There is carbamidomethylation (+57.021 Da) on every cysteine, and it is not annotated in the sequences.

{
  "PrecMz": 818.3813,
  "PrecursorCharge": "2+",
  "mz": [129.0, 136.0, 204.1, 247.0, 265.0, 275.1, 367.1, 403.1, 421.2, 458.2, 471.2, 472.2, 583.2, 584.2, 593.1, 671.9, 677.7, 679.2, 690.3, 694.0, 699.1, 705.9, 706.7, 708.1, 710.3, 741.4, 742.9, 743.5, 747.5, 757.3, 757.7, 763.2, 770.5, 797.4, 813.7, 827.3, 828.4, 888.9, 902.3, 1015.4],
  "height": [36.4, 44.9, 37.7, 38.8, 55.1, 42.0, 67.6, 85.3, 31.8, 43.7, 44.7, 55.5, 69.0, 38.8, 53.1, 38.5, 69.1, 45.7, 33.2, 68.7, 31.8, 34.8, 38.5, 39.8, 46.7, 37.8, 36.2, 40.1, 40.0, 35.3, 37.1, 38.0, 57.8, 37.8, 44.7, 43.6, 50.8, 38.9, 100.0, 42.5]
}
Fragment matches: y1-18 (129.0), immonium Y (136.0), y2 (204.1), a2 (265.0), b2-18 (275.1), y3 (367.1), b3-18 (403.1), b3 (421.2), y5 (583.2), y8 (902.3), y9 (1015.4)
Ranked matches: {"EYQAEIGYVTDYGK": "99%"}
Formula: C74H106N16O26
Share of listed intensity explained: 33%
Bonds covered: 6 of 13
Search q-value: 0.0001
Source protein: ABC-type phosphate transport system periplasmic component-like (Tery_1967, Q113V5)
Residues: 699-712
Organism: Trichodesmium erythraeum

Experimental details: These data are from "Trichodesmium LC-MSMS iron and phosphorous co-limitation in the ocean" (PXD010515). The sample is from Trichodesmium erythraeum IMS101. Digestion protease: trypsin. Acquisition was done on Orbitrap Fusion. Fragments were measured at unit resolution, so match them within 0.5 m/z.